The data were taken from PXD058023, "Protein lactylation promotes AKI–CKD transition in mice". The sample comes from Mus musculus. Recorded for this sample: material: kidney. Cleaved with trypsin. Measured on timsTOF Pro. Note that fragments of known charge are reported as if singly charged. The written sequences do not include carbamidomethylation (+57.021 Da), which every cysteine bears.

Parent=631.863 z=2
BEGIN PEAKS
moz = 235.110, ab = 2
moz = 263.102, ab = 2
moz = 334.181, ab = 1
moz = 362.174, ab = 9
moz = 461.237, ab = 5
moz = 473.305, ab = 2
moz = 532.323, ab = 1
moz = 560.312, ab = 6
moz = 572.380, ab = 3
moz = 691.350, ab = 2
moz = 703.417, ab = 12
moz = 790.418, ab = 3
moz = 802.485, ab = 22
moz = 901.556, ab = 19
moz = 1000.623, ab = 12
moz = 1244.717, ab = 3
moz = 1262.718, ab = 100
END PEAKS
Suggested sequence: N[+0.9840]FVVVMVTKPK
Confidence: 95%
Also possible: none in contention
Molecular formula: C59H99N13O15S
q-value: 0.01
Measured neutral mass: 1261.711 Da
Labelled peaks:
BEGIN PEAKS
moz = 235.110, ab = 2, assignment = a2
moz = 263.102, ab = 2, assignment = b2
moz = 334.181, ab = 1, assignment = a3
moz = 362.174, ab = 9, assignment = b3
moz = 461.237, ab = 5, assignment = b4
moz = 473.305, ab = 2, assignment = y4
moz = 532.323, ab = 1, assignment = unassigned
moz = 560.312, ab = 6, assignment = b5
moz = 572.380, ab = 3, assignment = y5
moz = 691.350, ab = 2, assignment = b6
moz = 703.417, ab = 12, assignment = y6
moz = 790.418, ab = 3, assignment = b7
moz = 802.485, ab = 22, assignment = y7
moz = 901.556, ab = 19, assignment = y8
moz = 1000.623, ab = 12, assignment = y9
moz = 1244.717, ab = 3, assignment = unassigned
moz = 1262.718, ab = 100, assignment = precursor
END PEAKS